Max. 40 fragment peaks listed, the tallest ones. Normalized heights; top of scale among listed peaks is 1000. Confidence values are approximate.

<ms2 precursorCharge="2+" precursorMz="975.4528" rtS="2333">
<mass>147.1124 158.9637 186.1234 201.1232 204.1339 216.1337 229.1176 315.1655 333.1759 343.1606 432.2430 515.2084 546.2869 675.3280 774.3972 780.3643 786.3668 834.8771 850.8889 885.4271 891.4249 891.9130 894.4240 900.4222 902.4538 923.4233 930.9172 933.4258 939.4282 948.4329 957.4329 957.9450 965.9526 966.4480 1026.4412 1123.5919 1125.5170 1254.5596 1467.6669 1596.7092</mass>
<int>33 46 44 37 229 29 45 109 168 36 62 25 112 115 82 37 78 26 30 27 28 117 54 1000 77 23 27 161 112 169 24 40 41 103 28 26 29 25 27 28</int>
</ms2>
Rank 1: VENGDENK(hex)QVENVEGK 90%
PTMs: a hexose on K8; Monoisotopic mass: 1948.8862 Da; Matched intensity: 37%; Observed mass: 1948.891 Da; Stretches of unproven order: V1-E2, G4-D5, E6-K8
Annotated peaks: 204.13 = y2, 333.18 = y3, 675.33 = y6, 546.29 = y5, 315.17 = a3, 966.45 = precursor-H2O²⁺, 774.40 = y7, 902.45 = y8, 432.24 = y4, 229.12 = b2, 186.12 = y2-H2O, 201.12 = a2, 343.16 = b3, 147.11 = y1, 885.43 = y8-NH3, 515.21 = b5

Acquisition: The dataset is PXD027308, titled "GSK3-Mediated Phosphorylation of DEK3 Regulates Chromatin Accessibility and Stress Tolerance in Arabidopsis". Sampled organism(s): Arabidopsis thaliana. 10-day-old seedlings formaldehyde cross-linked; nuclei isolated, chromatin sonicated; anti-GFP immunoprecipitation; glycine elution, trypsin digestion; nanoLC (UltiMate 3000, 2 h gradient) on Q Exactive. Sample conditions: material: seedling nuclei; time: 10 days old; genotype: DEK3-GFP wild type; treatment: GFP immunoprecipitation; extract: anti-GFP pull-down of cross-linked nuclear extract. Proteolysis: trypsin. Peptides were fragmented with HCD and the spectra were recorded on Q Exactive.